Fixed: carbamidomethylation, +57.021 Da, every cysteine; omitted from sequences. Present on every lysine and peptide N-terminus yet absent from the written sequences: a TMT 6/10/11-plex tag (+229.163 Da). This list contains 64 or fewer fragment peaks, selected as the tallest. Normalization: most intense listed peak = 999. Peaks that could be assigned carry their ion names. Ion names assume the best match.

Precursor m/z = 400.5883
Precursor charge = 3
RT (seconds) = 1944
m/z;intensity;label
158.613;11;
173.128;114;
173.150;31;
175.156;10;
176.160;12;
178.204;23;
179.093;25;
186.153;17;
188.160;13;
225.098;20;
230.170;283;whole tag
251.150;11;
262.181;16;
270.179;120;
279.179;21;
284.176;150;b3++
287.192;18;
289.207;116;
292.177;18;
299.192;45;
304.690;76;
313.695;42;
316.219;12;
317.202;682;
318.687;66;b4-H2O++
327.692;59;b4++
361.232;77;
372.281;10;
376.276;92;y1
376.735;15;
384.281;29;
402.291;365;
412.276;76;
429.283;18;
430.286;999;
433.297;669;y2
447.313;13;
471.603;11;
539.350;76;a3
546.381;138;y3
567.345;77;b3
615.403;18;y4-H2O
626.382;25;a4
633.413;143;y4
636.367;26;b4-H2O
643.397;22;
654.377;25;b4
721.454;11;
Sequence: HLSSLGK, probability 0.45; HISSIGK, probability 0.45
Leucine and isoleucine cannot be told apart here.
Measured neutral mass: 1198.743 Da

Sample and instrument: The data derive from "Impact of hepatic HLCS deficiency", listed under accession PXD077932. The analysed material came from Mus musculus. Experimental condition: run type: fraction series; material: liver; genotype: Hlcs floxed; time: 24 h fasted; tmt mix: eGFP-injected control and iCre-injected Hlcs liver knockout; fraction: 10. Peptides were generated by digestion with trypsin. Tandem mass spectra were obtained on Orbitrap Fusion Lumos by means of HCD fragmentation.